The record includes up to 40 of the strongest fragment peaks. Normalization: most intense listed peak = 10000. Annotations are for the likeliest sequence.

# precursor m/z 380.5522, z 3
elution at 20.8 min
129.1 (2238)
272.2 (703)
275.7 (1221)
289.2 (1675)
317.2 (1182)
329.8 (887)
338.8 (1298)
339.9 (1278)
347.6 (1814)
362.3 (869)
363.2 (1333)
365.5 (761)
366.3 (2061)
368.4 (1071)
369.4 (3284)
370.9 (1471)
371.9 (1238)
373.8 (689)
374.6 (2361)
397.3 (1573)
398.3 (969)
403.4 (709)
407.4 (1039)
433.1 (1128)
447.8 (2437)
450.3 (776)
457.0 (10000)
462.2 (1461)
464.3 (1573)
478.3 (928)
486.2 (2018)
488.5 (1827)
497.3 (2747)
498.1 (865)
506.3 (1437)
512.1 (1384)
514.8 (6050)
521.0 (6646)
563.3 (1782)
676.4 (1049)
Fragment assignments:
y3: 462.2
y4: 563.3
y5: 676.4
y5^2: 338.8
b4: 464.3
b5^2: 289.2
b8^2: 497.3
y1-H2O: 129.1
precursor-H2O^3: 374.6
First choice: IRPPLTE[+57.0215]EK
Posterior probability: 75%
Other possibilities: IRPPLTEE[+57.0215]K - 10%
Too few site-determining ions to place the modification firmly.
From protein: Hexokinase-1 (Hk1, P17710)

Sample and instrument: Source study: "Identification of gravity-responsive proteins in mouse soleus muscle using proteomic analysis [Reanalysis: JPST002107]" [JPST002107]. The sample was sourced from Mus musculus. The sample: strain: C57BL/6J; material: soleus muscle; treatment: hypergravity. The digest was prepared with trypsin. Note that the instrument was LTQ Orbitrap Elite. The fragment scans are low resolution (about ±0.5 m/z).